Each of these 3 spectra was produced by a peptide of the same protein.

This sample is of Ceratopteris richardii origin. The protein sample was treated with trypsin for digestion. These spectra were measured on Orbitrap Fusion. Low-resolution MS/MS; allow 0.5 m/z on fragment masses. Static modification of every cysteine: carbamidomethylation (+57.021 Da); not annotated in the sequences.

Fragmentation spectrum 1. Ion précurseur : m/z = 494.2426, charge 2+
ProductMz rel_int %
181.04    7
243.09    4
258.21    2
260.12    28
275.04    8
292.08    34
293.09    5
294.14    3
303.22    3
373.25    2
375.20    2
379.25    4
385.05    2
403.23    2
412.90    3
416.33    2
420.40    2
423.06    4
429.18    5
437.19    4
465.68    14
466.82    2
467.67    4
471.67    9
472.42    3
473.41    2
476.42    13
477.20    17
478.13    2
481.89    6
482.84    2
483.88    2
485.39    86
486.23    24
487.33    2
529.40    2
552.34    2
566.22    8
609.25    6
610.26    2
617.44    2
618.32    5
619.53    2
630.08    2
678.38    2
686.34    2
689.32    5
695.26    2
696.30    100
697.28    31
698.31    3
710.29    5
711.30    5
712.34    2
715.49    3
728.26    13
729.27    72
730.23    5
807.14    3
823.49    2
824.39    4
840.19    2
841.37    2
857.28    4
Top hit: YQSSFDLK
Probability correct: 99%
Assigned peaks: 243.09 (y2-NH3), 260.12 (y2), 275.04 (b2-NH3), 292.08 (b2), 375.20 (y3), 379.25 (b3), 485.39 (p-H2O++), 609.25 (y5), 610.26 (y5 isotope), 678.38 (y6-H2O), 696.30 (y6), 697.28 (y6 isotope), 710.29 (b6-H2O), 711.30 (b6-NH3), 712.34 (b6-NH3 isotope), 728.26 (b6), 841.37 (b7)

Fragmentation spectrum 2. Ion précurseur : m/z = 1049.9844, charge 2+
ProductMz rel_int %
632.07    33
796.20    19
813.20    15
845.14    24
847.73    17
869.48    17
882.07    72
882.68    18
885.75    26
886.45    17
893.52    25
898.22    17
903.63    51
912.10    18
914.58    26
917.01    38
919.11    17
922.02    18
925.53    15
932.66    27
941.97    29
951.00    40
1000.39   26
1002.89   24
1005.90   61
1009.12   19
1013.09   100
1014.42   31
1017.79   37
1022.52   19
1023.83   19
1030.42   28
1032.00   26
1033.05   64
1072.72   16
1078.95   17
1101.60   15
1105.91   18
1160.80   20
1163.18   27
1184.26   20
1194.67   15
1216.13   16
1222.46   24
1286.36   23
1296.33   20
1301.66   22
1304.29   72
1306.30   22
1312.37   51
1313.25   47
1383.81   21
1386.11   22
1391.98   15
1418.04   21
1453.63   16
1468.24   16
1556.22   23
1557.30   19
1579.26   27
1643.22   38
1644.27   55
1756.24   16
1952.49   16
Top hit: VVGSISDEQNM(+15.99)QYENEIK
Probability correct: 99%
Assigned peaks: 632.07 (y5), 898.22 (b9-NH3), 951.00 (y16++), 1000.39 (y17++), 1184.26 (y9), 1286.36 (b12-H2O), 1304.29 (b12), 1312.37 (y10), 1313.25 (y10 isotope), 1556.22 (y12), 1557.30 (y12 isotope), 1643.22 (y13), 1952.49 (b17)

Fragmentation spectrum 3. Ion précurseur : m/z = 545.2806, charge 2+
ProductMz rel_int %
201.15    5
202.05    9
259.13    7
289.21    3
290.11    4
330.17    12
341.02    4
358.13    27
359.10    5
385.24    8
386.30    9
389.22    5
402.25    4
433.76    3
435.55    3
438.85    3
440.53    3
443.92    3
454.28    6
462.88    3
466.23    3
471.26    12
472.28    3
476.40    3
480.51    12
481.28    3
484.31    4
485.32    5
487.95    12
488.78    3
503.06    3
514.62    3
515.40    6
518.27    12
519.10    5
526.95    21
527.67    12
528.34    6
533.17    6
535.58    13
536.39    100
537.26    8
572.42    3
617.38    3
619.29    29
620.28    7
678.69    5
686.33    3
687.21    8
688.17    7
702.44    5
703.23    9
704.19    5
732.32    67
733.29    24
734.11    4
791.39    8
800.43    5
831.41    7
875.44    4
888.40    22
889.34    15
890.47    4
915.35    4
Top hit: NSGVLTEVDR
Probability correct: 99%
Assigned peaks: 202.05 (b2), 259.13 (b3), 290.11 (y2), 330.17 (a4), 358.13 (b4), 359.10 (b4 isotope), 389.22 (y3), 454.28 (b5-NH3), 471.26 (b5), 472.28 (b5 isotope), 518.27 (y4), 536.39 (p-H2O++), 572.42 (b6), 619.29 (y5), 620.28 (y5 isotope), 732.32 (y6), 733.29 (y6 isotope), 800.43 (b8), 831.41 (y7), 888.40 (y8), 889.34 (y8 isotope), 915.35 (b9)

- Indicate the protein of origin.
  MACPF domain-containing protein (KP509_30G052000, A0A8T2R471).

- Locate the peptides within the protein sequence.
  YQSSFDLK (218-225), VVGSISDEQNMQYENEIK (235-252), NSGVLTEVDR (400-409).

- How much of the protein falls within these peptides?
  36 of 540 residues (7%).